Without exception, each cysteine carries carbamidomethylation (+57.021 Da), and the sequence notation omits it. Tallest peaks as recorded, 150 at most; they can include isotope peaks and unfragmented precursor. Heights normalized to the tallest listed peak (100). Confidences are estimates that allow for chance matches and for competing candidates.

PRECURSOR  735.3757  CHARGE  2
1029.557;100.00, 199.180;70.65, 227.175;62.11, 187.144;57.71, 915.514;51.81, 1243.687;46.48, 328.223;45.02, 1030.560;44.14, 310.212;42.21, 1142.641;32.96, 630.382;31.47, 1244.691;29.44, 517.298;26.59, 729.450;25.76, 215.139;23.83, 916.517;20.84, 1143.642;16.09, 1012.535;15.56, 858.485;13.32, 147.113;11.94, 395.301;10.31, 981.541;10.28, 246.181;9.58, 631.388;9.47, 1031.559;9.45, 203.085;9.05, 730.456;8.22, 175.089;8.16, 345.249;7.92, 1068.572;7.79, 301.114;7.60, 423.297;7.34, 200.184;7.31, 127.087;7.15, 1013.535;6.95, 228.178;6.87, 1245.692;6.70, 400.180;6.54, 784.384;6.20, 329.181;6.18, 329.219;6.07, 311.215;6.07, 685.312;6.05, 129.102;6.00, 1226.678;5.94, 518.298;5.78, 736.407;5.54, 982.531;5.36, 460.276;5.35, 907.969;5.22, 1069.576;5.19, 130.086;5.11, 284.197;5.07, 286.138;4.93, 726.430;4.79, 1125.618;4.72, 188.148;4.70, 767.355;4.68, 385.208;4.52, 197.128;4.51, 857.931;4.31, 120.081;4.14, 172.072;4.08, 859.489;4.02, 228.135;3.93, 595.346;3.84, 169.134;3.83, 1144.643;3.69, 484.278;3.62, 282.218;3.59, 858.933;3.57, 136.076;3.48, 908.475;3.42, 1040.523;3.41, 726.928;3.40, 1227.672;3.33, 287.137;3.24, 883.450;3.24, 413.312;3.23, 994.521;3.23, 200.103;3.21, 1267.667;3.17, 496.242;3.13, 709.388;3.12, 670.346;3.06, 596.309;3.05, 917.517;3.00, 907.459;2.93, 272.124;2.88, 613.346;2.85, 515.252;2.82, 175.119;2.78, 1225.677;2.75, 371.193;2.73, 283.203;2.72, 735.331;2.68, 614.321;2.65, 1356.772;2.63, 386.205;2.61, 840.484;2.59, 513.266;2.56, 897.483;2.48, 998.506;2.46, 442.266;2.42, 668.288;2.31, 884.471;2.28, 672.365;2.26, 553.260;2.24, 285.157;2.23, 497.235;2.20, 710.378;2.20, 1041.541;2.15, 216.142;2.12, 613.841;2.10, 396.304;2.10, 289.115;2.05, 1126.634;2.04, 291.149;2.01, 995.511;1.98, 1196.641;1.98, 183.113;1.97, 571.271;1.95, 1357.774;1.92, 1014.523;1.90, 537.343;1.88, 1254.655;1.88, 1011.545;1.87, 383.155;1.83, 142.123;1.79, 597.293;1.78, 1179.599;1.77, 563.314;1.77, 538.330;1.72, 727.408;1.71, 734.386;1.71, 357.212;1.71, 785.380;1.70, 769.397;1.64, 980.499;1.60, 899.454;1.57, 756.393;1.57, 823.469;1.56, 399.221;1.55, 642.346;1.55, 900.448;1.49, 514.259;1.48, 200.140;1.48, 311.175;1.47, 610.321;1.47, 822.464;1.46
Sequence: AMAQSPFNLLSYK
Match probability: 90%
Modified residues: none
Chemical formula: C67H104N16O19S
Precursor error: -1.1 ppm
Intensity explained: 6%
Cleavages seen: 5 of 12
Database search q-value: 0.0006
From protein: Apolipoprotein Ba (apoba, A0A8C4DSJ0)
Location: 1367-1379
Residues whose order the peaks leave open: A1-M2, P6-Y12
Peak labels: y1 at 147.113, y8 at 981.541, y9 at 1068.572, y10 at 1196.641, y11 at 1267.667, b2 at 203.085, y1-H2O at 129.102, y1-NH3 at 130.086, y10-NH3 at 1179.599, a2 at 175.089, immonium F at 120.081, immonium Y at 136.076, y9 13C at 1069.576
Probably co-isolated: LLTINGEVLGDVVK, charge 2, m/z 735.43; its peaks: b2 at 227.175, y2 at 246.181, b3 at 328.223, y3 at 345.249, y4 at 460.276, y5 at 517.298, y6 at 630.382, y7 at 729.450, b8 at 840.484, y9 at 915.514, y10 at 1029.557, b11 at 1125.618, y11 at 1142.641, y12 at 1243.687, y13 at 1356.772

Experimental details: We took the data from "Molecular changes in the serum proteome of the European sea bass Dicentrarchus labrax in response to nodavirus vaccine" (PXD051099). Organism(s): Dicentrarchus labrax. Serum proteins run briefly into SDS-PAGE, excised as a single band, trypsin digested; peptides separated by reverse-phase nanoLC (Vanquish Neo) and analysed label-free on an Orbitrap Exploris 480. Experimental condition: material: blood serum. Proteolysis was carried out with trypsin. MS/MS acquired on Orbitrap Exploris 480.